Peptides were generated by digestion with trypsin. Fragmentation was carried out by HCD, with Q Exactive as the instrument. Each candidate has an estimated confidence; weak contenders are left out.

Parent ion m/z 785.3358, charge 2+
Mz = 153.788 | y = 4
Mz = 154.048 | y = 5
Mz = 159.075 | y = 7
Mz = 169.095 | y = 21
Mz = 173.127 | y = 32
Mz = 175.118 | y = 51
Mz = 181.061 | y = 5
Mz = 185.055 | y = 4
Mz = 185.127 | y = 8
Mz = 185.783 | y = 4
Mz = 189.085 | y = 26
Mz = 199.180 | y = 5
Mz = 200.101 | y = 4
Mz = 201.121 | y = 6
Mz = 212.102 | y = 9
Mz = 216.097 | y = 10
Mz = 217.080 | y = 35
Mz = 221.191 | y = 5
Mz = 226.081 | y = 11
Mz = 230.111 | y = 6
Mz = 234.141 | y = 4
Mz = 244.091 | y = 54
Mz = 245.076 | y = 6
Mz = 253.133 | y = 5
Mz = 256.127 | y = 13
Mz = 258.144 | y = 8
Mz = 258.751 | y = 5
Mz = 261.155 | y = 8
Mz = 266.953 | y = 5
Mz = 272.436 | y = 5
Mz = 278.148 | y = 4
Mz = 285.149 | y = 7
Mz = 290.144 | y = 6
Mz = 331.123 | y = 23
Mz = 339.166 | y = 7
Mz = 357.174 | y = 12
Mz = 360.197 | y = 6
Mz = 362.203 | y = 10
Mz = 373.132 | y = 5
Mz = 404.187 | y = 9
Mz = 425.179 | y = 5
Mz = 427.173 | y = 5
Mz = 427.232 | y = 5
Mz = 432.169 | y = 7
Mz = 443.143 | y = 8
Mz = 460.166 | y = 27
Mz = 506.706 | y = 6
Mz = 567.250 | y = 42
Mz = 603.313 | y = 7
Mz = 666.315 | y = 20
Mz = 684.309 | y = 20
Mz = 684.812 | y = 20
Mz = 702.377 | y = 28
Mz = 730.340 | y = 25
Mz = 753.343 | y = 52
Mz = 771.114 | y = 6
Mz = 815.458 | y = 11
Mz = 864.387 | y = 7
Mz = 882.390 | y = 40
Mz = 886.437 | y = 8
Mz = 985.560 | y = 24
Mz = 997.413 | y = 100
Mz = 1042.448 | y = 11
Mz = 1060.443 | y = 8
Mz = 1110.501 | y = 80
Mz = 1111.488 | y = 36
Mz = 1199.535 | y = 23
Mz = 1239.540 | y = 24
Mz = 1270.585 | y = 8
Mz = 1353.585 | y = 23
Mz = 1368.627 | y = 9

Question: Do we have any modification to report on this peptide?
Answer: Modifications to report: none.

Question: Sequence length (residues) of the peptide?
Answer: The peptide has 13 residues.

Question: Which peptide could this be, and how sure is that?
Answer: {"SENELDESVYNDR": "almost certain"}

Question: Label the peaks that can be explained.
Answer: {"997.413": "y(8)", "1110.501": "y(9)", "244.091": "int EN", "753.343": "y(6)", "175.118": "y(1)", "567.250": "y(4)", "882.390": "y(7)", "217.080": "b(2)", "460.166": "b(4)", "189.085": "a(2)", "1239.540": "y(10)", "1353.585": "y(11)", "331.123": "b(3)", "666.315": "y(5)", "357.174": "int NEL", "226.081": "int EN-H2O", "216.097": "int EN-CO", "404.187": "y(3)", "443.143": "b(4)-NH3", "864.387": "y(7)-H2O", "339.166": "int NEL-H2O", "432.169": "a(4)", "290.144": "y(2)", "245.076": "int DE", "373.132": "int ENE"}

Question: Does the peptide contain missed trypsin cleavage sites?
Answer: None.

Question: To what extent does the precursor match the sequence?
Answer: Calculation gives m/z 785.3368, hence an error of -1.3 ppm.

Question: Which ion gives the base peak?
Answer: What appears at m/z 997.413 is y(8), namely the last 8 residues (DESVYNDR), charge 1+.

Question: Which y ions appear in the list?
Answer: y1, y2, y3, y4, y5, y6, y7, y8, y9, y10 and y11.